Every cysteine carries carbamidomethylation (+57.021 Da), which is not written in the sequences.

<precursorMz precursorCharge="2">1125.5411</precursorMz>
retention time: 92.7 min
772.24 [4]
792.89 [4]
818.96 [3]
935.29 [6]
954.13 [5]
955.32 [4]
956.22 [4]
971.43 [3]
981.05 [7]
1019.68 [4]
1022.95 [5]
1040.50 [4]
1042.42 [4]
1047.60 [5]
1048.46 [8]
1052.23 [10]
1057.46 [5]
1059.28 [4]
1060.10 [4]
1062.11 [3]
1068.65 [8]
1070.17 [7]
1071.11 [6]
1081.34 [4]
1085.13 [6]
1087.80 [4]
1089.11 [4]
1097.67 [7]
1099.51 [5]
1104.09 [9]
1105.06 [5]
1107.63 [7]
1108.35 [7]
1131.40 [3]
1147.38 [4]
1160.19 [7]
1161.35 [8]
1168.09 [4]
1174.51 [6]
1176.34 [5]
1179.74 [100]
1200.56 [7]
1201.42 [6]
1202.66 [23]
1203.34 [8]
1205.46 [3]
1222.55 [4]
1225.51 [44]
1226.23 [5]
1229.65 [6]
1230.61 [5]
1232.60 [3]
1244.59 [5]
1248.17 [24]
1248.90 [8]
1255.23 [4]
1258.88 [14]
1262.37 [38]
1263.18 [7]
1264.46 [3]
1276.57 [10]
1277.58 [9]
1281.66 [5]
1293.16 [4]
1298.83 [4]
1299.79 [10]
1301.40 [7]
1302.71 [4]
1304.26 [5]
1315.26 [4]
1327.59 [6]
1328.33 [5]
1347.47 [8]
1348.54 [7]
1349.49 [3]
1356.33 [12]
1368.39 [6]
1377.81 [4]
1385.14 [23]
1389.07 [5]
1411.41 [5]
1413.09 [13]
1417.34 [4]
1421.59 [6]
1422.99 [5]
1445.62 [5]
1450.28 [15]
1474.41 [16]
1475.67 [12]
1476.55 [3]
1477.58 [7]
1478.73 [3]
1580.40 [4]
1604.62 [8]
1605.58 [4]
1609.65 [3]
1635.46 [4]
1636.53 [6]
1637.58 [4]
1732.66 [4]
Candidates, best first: {"ETSSLQEQADILYMLYSMK": "probable, 90%"}
Share of listed intensity explained: 14%
Bonds covered: 8 of 18
Measured neutral mass: 2249.068 Da
Peaks accounted for: 1202.66 (b11) | 1475.67 (y12) | 1052.23 (y18-H2O²⁺) | 1276.57 (y10) | 1277.58 (y10 isotope) | 1347.47 (y11) | 1604.62 (y13) | 1048.46 (y8) | 1348.54 (y11 isotope) | 935.29 (y7) | 772.24 (y6) | 1605.58 (y13 isotope) | 1609.65 (b14) | 1476.55 (y12 isotope)

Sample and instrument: For digestion, trypsin was used. Fragmentation type: CID. MS2 resolution: low (0.5 m/z tolerance).